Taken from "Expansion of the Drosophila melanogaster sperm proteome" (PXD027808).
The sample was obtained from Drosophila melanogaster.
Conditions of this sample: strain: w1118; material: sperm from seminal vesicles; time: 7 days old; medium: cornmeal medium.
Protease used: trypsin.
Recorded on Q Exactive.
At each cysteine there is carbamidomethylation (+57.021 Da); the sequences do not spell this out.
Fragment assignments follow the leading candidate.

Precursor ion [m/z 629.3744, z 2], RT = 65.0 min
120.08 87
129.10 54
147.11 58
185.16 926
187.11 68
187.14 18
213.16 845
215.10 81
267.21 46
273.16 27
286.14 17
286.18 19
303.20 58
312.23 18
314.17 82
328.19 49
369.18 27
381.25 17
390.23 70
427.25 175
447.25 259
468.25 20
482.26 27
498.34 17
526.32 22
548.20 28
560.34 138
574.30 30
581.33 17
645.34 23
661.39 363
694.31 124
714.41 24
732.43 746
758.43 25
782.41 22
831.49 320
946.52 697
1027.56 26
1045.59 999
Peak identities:
- y1, 147.11
- y3, 303.20
- y4, 390.23
- y5, 447.25
- y6, 560.34
- y7, 661.39
- y8, 732.43
- y9, 831.49
- y10, 946.52
- y11, 1045.59
- b2, 213.16
- b3, 312.23
- b4, 427.25
- b5, 526.32
- y1-H2O, 129.10
- y3-NH3, 286.18
- y8-H2O, 714.41
- a2, 185.16
- internal VD-CO, 187.11
- internal VD, 215.10
- internal DVA, 286.14
- internal VVD, 314.17
Putative peptide: LVVDVATLGSGVK [0.99]
Modifications: none; Calculated mass: 1256.7340 Da; Intensity explained: 91%; Taxon: Drosophila melanogaster; Order taken from the database: L1-V2, G11-V12
Another precursor seems to contribute: KQGM[Oxidation]LALTFANPGDYDK, charge 3, m/z 628.98; its peaks: b5 574.30, b6 645.34, y6 694.31, b7 758.43